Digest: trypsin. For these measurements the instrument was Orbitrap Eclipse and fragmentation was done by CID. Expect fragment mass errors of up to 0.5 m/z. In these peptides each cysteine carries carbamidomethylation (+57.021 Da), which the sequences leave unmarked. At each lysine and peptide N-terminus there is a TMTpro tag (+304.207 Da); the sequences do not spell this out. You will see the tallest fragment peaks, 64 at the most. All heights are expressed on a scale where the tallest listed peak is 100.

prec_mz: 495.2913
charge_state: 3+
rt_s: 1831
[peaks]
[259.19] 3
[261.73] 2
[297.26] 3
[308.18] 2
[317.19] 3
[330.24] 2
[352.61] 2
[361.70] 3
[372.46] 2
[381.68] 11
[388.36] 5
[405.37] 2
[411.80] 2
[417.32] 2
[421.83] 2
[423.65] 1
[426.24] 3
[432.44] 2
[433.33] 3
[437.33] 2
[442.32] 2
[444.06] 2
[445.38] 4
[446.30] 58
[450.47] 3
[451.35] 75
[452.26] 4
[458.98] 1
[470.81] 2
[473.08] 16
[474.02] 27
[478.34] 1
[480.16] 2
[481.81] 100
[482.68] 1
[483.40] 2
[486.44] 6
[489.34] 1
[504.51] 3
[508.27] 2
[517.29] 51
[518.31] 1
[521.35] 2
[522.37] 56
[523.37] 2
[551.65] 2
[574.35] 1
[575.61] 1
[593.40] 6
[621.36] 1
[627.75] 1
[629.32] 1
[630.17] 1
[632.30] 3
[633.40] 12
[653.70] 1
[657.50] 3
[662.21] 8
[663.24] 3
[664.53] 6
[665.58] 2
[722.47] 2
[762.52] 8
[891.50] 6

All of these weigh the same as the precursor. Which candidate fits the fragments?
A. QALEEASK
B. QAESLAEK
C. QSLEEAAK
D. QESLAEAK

Choice C (QSLEEAAK).

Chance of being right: 99%
Matched peaks:
481.81 → b6^2
451.35 → y1
446.30 → b5^2
522.37 → y2
517.29 → b7^2
474.02 → y6-18^2
473.08 → b6-18^2
633.40 → b3
381.68 → b4^2
762.52 → b4
891.50 → b5
593.40 → y3
452.26 → y1 13C
297.26 → y3^2
361.70 → y4^2
426.24 → y5^2
523.37 → y2 13C
508.27 → b7-18^2
405.37 → a1